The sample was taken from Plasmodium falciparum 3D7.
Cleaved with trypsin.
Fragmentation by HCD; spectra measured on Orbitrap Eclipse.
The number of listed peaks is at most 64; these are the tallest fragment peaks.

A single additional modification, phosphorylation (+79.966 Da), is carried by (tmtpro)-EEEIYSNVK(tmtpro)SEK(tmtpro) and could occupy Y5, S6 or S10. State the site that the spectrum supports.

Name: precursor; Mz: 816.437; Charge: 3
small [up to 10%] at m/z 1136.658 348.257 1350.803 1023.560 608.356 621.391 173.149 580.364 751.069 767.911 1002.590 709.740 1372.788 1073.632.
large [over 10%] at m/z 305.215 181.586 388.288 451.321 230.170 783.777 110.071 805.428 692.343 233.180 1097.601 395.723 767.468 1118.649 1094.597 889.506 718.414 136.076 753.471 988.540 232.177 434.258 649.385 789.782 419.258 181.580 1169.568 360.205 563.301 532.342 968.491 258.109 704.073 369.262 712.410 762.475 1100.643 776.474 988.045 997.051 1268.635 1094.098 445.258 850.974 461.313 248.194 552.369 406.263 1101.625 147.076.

b9^2+ at 850.974, b7 at 1169.568 and b8 at 1268.635 can be explained by S10 but not by S6. Fits S10, not Y5: b5 at 968.491, b7 at 1169.568 and b8 at 1268.635. Modification site S10, peptide (tmtpro)-EEEIYSNVK(tmtpro)S(ph)EK(tmtpro).

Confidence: 0.99
Annotated peaks:
y1 451.321
y2 580.364
b1 434.258
b2 563.301
b3 692.343
b4 805.428
b5 968.491
b7 1169.568
b8 1268.635
b9^2+ 850.974
y3-H3PO4 649.385
a1 406.263
precursor-H3PO4^3+ 783.777
imm. Y 136.076
tag ion 305.215